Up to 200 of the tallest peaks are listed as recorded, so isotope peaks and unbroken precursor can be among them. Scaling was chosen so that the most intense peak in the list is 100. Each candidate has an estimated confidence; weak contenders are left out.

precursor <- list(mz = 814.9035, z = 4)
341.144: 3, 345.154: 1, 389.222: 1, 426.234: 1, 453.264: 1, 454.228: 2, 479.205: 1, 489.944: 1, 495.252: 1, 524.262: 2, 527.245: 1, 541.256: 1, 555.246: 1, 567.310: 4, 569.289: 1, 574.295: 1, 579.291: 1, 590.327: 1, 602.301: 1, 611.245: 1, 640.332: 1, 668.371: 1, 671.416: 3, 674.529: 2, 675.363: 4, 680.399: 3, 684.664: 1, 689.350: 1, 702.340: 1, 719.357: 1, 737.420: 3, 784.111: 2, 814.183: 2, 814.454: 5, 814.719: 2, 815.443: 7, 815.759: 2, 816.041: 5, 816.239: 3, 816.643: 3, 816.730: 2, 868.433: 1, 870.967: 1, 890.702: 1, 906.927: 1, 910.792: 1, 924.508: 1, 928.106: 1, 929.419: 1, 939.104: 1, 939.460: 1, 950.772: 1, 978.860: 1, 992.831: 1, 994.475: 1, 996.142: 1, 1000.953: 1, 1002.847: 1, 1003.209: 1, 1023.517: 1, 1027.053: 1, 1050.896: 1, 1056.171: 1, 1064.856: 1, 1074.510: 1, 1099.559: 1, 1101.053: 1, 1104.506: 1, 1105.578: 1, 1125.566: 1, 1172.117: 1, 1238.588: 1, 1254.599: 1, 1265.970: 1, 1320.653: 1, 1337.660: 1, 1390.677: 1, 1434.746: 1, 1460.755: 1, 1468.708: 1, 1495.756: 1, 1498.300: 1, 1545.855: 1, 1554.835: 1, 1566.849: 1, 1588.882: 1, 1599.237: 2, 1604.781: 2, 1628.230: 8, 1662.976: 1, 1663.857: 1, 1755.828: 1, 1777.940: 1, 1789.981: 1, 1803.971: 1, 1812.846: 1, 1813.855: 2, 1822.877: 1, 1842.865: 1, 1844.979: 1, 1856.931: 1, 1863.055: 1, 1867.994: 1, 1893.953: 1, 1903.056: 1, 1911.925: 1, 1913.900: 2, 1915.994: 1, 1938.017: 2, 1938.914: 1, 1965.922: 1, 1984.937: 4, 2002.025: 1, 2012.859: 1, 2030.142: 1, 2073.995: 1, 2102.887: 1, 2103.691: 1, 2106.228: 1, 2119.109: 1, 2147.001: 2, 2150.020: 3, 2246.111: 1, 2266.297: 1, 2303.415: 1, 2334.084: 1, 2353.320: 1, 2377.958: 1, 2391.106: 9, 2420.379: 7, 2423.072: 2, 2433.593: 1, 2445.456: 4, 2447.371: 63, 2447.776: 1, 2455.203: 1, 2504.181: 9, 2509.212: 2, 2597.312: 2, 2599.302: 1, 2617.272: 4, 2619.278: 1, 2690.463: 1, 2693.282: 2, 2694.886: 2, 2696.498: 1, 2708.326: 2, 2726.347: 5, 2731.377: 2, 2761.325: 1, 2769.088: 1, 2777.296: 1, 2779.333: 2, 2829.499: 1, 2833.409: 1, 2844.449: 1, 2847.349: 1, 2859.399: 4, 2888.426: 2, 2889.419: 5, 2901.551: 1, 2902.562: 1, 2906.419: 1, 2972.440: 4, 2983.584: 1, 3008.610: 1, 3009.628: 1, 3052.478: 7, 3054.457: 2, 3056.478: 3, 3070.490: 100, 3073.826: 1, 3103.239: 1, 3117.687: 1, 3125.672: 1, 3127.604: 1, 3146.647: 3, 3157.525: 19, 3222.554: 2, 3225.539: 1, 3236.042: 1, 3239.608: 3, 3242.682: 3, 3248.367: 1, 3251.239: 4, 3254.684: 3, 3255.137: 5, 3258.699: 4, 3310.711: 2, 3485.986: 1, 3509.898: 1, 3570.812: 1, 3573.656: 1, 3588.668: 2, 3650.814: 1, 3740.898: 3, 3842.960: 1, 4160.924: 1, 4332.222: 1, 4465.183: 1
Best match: VSPNELILGWYATGHDITEHSVLIHEYY
Reliability: high
Molecular formula: C151H218N36O45; Theoretical neutral mass: 3255.5877 Da; Explained intensity: 36%; Bond coverage: 15 of 27; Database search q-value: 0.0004; Protein match: Eukaryotic translation initiation factor 3 subunit F (Eif3f, Q9DCH4); Position in protein: 167-194; Organism: Mus musculus; Order not shown by the fragments: P3-N4, H15-H20, S21-I24, H25-Y28
Assigned peaks:
PNE internal 341.144
PNEL internal 454.228
b(5)+ 527.245
PNELI internal 567.310
y(4)+ 611.245
b(6)+ 640.332
PNELIL internal 680.399
y(15)++ 906.927
y(23)+++ 910.792
y(8)+ 1023.517
y(18)++ 1074.510
y(14)+ 1755.828
y(15)+ 1812.846
y(16)+ 1913.900
y(17)+ 1984.937
y(19)+ 2334.084
y(20)+ 2391.106
y(21)+ 2504.181
y(22)+ 2617.272
y(24)+ 2859.399
y(26)-H2O+ 3052.478
y(26)+ 3070.490
y(27)+ 3157.525

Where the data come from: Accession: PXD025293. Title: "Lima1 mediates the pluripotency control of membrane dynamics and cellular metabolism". Sample origin: Mus musculus. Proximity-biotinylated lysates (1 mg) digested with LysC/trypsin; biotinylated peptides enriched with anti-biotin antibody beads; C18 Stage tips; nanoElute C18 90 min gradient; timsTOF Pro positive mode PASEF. The sample: treatment: proximity-dependent biotinylation of Lima1 interactors; extract: anti-biotin antibody enrichment of biotinylated peptides. For digestion, trypsin was used. MS used: timsTOF Pro. Fragment m/z values are singly charged equivalents where a charge could be assigned, and as recorded otherwise.